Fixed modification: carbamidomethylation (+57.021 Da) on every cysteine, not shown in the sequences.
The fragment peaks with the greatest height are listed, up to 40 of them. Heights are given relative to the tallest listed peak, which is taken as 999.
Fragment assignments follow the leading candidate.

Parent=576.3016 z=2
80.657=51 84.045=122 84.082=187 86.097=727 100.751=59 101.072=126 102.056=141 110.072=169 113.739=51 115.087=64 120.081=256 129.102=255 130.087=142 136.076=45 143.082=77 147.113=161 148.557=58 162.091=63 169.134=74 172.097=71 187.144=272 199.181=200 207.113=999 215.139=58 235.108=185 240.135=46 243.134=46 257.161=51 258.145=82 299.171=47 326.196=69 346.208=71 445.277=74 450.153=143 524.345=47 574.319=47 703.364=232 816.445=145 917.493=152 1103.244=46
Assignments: 147.113: y1+, 346.208: y3+, 445.277: y4+, 574.319: y5+, 703.364: y6+, 816.445: y7+, 917.493: y8+, 235.108: b2+, 129.102: y1-H2O+, 130.087: y1-NH3+, 257.161: y2-H2O+, 258.145: y2-NH3+, 207.113: a2+, 187.144: internal TL-CO, 215.139: internal TL, 243.134: internal LE, 299.171: internal VAQ, 84.045: immonium E-H2O, 84.082: immonium K-NH3, 86.097: immonium L/I, 101.072: immonium Q, 102.056: immonium E, 120.081: immonium F
Proposed sequence: SFTLEEVAQK (prob. 99%)
Molecular formula: C51H82N12O18 | Error: +1.4 ppm | Intensity explained: 77% | Backbone bonds with an ion: 7 of 9 | Observed mass: 1150.589 Da

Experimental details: The enzyme used for digestion was trypsin. Instrument for these spectra: Q Exactive.